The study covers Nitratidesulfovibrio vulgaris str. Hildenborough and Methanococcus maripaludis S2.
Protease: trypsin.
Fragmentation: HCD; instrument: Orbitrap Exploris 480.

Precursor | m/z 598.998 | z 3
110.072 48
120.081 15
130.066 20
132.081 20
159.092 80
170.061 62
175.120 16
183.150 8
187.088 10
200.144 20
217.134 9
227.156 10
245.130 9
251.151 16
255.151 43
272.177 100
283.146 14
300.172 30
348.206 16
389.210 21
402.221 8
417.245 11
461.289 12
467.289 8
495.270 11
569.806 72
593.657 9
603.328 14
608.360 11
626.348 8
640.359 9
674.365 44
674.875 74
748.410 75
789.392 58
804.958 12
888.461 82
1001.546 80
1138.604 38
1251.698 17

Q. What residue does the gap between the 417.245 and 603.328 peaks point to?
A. The interval measures 186.083 and matches tryptophan (W), residue mass 186.079.

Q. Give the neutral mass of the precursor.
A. From (m/z − 1.00728) × 3 we get 1793.972 Da.

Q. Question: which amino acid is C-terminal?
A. R, that is, arginine.

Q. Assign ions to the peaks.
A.
| m/z | ion |
|---|---|
| 175.12 | y1 +R |
| 417.25 | y3 +LE |
| 603.33 | y4 +W |
| 674.37 | y5 +A |
| 789.39 | y6 +D |
| 888.46 | y7 +V |
| 1001.55 | y8 +L |
| 1138.60 | y9 +H |
| 569.81 | y9++ |
| 1251.70 | y10 +L |
| 626.35 | y10++ |
| 674.88 | y11++ +P |
| 748.41 | y12++ +F |
| 804.96 | y13++ +L |
| 300.17 | b2 +WL |
| 272.18 | a2 |
| 217.13 | internal FP-CO |
| 245.13 | internal FP |
| 251.15 | internal LH |
| 348.21 | internal PLH |
| 461.29 | internal PLHL |
| 495.27 | internal FPLH |
| 110.07 | imm(H) |
| 120.08 | imm(F) |
| 159.09 | imm(W) |

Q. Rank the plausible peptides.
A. WLFPLHLVDAWLER - 0.99

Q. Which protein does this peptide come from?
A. DNA-binding domain, excisionase family (DVU_3193, Q725M0, Nitratidesulfovibrio vulgaris), residues 102 to 115.

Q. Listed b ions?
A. b2.

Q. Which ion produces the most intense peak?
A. m/z 272.177 is identified as a2, representing the first 2 residues (WL), charge 1+, minus CO.

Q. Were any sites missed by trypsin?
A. No.